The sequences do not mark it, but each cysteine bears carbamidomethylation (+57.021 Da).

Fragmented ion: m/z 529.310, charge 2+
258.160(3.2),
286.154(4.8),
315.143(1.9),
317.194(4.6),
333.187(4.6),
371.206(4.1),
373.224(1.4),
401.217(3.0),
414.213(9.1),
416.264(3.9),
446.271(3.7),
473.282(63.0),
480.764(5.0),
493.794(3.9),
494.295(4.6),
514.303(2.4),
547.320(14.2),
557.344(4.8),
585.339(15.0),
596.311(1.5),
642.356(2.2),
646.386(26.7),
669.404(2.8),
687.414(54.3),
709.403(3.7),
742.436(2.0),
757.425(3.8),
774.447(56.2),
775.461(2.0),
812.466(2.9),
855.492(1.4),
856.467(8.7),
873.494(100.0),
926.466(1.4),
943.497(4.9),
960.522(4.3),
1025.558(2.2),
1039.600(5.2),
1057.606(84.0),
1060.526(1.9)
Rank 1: ALWK(hib)GVAAR
Reliability: strong
Modifications: hydroxyisobutyrylation on K4 | Molecular formula: C49H80N14O12 | Calculated monoisotopic mass: 1056.6080 Da | Bond coverage: 7 of 8 | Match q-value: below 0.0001 | From protein: Electrogenic aspartate/glutamate antiporter SLC25A13, mitochondrial (Slc25a13, Q9QXX4) | Protein positions: 578-586 | Organism: Mus musculus
Ion assignments: 317.194 -> y3, 371.206 -> b3, 373.224 -> int(WK(hib)-CO), 401.217 -> int(WK(hib)), 416.264 -> y4, 473.282 -> y5, 493.794 -> y8++, 494.295 -> y8++ M+1, 514.303 -> int(LWK(hib)), 557.344 -> a4, 585.339 -> b4, 642.356 -> b5, 687.414 -> y6, 812.466 -> b7, 856.467 -> y7-NH3, 873.494 -> y7

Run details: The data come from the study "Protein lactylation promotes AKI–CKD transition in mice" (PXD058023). The sample is from Mus musculus. Sample details: material: kidney. Digestion: trypsin. Spectra from timsTOF Pro. Note that fragments of known charge are reported as if singly charged.